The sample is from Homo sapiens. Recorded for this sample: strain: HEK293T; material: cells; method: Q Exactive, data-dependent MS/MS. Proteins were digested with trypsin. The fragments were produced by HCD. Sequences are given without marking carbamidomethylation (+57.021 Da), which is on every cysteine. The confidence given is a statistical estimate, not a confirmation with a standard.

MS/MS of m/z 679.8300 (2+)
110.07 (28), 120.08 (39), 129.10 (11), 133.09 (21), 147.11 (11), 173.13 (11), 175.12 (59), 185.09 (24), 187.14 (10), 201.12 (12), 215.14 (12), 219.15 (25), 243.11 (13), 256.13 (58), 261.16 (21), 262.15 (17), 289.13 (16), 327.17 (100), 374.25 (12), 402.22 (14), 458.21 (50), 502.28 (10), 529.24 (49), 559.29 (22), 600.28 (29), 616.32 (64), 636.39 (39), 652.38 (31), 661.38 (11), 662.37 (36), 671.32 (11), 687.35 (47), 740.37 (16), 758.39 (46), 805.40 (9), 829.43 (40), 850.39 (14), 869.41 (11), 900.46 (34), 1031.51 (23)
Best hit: [Carbamyl]-AAAAMAAAAGGGAGAAR (90%)
Chemical formula: C53H91N21O19S
Share of listed intensity explained: 33%
Bond coverage: 9 of 16
Species: Homo sapiens
Measured neutral mass: 1357.645 Da
Residues whose order the peaks leave open: A1-A4, G12-A16
Peaks accounted for:
110.07 28 none
120.08 39 none
129.10 11 none
133.09 21 none
147.11 11 none
173.13 11 none
175.12 59 y1
185.09 24 none
187.14 10 none
201.12 12 none
215.14 12 none
219.15 25 none
243.11 13 int(AGGG)
256.13 58 none
261.16 21 none
262.15 17 none
289.13 16 none
327.17 100 none
374.25 12 none
402.22 14 none
458.21 50 none
502.28 10 y6
529.24 49 none
559.29 22 y7
600.28 29 none
616.32 64 y8
636.39 39 none
652.38 31 none
661.38 11 none
662.37 36 none
671.32 11 parent-17^2+
687.35 47 y9
740.37 16 none
758.39 46 y10
805.40 9 none
829.43 40 y11
850.39 14 none
869.41 11 none
900.46 34 y12
1031.51 23 y13